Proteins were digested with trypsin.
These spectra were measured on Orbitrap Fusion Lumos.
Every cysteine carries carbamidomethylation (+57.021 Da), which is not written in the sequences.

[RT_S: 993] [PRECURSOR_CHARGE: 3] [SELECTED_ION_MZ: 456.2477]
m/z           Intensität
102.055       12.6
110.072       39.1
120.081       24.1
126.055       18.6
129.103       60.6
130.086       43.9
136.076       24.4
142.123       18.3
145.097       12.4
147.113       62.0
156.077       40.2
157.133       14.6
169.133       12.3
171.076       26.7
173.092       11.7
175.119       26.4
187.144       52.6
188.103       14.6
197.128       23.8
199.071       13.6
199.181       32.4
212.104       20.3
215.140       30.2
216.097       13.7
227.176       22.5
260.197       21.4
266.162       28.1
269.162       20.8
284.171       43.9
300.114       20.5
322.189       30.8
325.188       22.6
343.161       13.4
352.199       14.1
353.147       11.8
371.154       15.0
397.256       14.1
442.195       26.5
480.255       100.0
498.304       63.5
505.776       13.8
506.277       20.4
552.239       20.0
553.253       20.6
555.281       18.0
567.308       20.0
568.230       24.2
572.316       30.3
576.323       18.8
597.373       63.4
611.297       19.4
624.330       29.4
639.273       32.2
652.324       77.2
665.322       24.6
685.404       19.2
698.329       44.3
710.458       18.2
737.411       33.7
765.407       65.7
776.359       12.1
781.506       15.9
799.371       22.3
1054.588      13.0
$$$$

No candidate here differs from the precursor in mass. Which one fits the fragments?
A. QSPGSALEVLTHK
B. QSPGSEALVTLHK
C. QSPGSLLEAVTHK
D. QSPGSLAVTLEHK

B = QSPGSEALVTLHK. Matches among the b and y ions: 7 for A, 9 for B, 5 for C and 5 for D.

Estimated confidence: 99%
Peak assignments: 498.30 y4; 597.37 y5; 147.11 y1; 129.10 y1-18; 284.17 y2; 130.09 y1-17; 110.07 immonium H; 639.27 b7-18; 266.16 y2-18; 442.20 internal-PGSEA; 568.23 b6-18; 576.32 y11^2; 710.46 y6; 555.28 internal-PGSEAL; 371.15 internal-PGSE; 188.10 a2; 352.20 y10^3; 397.26 y3; 216.10 b2; 199.07 b2-17; 1054.59 y10; 102.06 immonium E; 353.15 b4-17